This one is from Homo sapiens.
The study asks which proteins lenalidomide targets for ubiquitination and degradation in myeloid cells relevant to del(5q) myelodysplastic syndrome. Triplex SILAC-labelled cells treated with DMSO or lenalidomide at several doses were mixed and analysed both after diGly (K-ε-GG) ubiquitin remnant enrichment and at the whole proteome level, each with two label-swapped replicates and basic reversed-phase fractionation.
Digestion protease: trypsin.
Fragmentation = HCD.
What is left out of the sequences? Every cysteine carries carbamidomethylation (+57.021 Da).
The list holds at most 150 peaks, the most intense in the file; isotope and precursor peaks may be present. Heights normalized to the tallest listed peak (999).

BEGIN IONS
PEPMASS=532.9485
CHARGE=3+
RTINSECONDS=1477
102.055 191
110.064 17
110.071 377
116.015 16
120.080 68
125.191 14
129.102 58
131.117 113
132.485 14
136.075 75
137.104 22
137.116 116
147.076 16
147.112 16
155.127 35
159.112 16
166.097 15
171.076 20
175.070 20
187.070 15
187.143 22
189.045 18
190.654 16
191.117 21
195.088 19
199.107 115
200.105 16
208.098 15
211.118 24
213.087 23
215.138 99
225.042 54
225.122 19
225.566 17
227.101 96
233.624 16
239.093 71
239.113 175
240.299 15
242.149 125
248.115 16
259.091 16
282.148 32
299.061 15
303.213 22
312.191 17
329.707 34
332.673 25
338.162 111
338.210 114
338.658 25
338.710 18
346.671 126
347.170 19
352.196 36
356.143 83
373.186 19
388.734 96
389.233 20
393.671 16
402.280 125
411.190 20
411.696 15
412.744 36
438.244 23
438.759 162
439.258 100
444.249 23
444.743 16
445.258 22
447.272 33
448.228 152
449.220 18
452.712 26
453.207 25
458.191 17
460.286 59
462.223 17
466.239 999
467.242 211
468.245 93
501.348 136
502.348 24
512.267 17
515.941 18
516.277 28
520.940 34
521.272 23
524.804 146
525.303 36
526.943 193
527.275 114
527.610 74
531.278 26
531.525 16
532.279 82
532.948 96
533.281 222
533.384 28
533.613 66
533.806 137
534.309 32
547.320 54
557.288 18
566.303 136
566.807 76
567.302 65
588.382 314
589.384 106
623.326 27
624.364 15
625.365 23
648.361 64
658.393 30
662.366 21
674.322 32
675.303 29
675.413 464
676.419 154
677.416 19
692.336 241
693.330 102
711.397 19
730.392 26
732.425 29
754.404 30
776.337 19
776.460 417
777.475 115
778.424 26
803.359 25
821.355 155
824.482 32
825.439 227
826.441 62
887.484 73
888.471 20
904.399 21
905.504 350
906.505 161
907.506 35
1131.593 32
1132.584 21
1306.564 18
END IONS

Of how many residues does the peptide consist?
14 residues in total.

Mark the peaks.
102.06 Imm-E
110.07 Imm-H
129.10 y1-H2O
147.08 SS-CO internal
147.11 y1
175.07 SS internal
187.14 TL-CO internal
199.11 PE-CO internal
211.12 a2
215.14 TL internal
227.10 PE internal
233.62 b4^2
239.11 b2
259.09 EE internal
282.15 b5^2
303.21 y2
338.16 b6-NH3^2
338.21 y6^2
338.71 y6^2 isotope
346.67 b6^2
347.17 b6^2 isotope
352.20 b3
356.14 PEE internal
388.73 y7^2
389.23 y7^2 isotope
402.28 y3
411.19 b7^2
411.70 b7^2 isotope
438.24 a4
444.25 y8-H2O^2
444.74 y8-NH3^2
448.23 b4-H2O
452.71 b8-H2O^2
453.21 b8-NH3^2
466.24 b4
467.24 b4 isotope
468.25 b4 2nd isotope
501.35 y4
502.35 y4 isotope
526.94 prec-H2O^3
527.28 prec-H2O^3 isotope
527.61 prec-H2O^3 2nd isotope
532.95 prec^3
566.30 y10^2
566.81 y10^2 isotope
588.38 y5
589.38 y5 isotope
623.33 y11^2
658.39 y6-NH3
674.32 b6-H2O
675.30 b6-NH3
675.41 y6
676.42 y6 isotope
692.34 b6
730.39 y13^2
776.46 y7
803.36 b7-H2O
887.48 y8-H2O
888.47 y8-NH3
905.50 y8
906.51 y8 isotope
907.51 y8 2nd isotope
1131.59 y10

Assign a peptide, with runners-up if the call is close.
#1 HTLNPEETSSVVRK	firm

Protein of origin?
Nucleoporin NUP188 (NUP188, Q5SRE5), residues 331 to 344.

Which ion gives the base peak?
The signal at m/z 466.239 is annotated b4: the first 4 residues (HTLN), charge 1+.

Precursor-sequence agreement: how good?
Against the calculated m/z of 532.9495, the error is -1.9 ppm.

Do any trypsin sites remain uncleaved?
Uncut after R13; total 1.